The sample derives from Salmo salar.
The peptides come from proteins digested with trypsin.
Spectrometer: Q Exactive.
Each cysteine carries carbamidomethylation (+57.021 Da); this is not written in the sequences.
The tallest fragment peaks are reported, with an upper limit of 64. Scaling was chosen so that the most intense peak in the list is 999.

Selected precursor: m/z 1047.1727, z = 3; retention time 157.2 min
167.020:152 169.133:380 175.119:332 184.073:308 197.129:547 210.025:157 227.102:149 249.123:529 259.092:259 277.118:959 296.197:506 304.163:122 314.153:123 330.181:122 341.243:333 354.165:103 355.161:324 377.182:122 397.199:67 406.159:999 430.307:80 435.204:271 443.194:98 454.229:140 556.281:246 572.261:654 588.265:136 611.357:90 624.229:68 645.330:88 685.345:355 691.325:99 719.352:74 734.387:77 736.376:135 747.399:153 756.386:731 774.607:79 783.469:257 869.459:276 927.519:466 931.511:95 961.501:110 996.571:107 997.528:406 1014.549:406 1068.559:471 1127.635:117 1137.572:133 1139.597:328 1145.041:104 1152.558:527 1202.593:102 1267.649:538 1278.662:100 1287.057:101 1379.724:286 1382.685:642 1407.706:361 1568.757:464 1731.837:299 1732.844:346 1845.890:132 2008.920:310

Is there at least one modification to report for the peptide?
None to report.

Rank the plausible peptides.
FEEMSIVPVVYNYWDQAAQIALHMER (prob. 99%)

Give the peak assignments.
{"169.133": "internal-VP-CO", "175.119": "y1", "197.129": "internal-VP", "249.123": "a2", "259.092": "internal-EE", "277.118": "b2", "296.197": "internal-VPV", "304.163": "y2", "377.182": "internal-VYN", "406.159": "b3", "435.204": "y3", "572.261": "y4", "624.229": "b5", "685.345": "y5", "756.386": "y6", "869.459": "y7", "997.528": "y8", "1068.559": "y9", "1139.597": "y10", "1152.558": "y19++", "1267.649": "y11", "1382.685": "y12", "1568.757": "y13", "1731.837": "y14", "1732.844": "y14 iso1", "1845.890": "y15", "2008.920": "y16"}

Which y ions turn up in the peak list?
y1, y2, y3, y4, y5, y6, y7, y8, y9, y10, y11, y12, y13, y14, y15, y16 and y19.

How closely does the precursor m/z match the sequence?
The error is +0.6 ppm relative to the theoretical m/z of 1047.1720.

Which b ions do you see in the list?
b2, b3 and b5.

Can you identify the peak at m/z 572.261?
The signal at m/z 572.261 is annotated y4: the last 4 residues (HMER), charge 1+.